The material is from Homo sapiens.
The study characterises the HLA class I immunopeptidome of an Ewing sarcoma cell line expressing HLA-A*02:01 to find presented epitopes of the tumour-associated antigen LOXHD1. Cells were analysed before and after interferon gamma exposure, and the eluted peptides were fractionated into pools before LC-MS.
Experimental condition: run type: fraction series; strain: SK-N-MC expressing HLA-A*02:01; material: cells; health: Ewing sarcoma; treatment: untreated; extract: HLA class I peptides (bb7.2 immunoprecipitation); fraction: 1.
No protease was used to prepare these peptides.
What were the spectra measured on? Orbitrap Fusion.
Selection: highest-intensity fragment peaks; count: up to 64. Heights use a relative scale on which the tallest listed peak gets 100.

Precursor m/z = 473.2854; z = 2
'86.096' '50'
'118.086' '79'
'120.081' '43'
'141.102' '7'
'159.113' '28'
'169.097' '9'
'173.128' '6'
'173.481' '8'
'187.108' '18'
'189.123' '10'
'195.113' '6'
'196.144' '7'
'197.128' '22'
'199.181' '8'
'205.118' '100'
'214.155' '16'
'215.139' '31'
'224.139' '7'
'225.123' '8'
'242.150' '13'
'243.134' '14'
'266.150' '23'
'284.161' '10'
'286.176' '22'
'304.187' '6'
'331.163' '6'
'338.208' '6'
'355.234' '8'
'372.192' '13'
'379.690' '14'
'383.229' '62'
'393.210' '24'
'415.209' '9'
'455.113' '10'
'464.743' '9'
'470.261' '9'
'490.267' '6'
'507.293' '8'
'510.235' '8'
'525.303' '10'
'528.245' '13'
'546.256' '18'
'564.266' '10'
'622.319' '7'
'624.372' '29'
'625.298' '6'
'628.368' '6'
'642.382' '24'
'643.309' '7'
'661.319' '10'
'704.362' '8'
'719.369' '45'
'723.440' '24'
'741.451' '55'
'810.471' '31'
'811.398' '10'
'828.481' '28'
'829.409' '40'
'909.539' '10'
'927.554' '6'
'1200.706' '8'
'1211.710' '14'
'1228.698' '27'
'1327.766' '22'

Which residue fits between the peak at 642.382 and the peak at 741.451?
A residue mass of 99.068, that of valine (V), matches the observed gap of 99.069.

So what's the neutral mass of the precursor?
M = (m/z − 1.00728) × 2 = 944.556 Da.

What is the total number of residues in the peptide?
It has 9 residues.

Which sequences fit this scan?
QIITSVVSV (0.99)

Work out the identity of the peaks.
mz,ion
86.096,L/I immonium
118.086,y1
187.108,y2-H2O
197.128,internal-IT-H2O
205.118,y2
214.155,a2
215.139,internal-IT
224.139,b2-H2O
225.123,b2-NH3
242.150,b2
286.176,y3-H2O
304.187,y3
338.208,b3-NH3
355.234,b3
525.303,b5-H2O
624.372,b6-H2O
642.382,b6
723.440,b7-H2O
741.451,b7
810.471,b8-H2O
828.481,b8
Another precursor seems to contribute: ELFSSPPAV (2+), giving y2 189.123, b2 243.134, y4 383.229, y5 470.261, b5 564.266, b6 661.319, y7 704.362, b8 829.409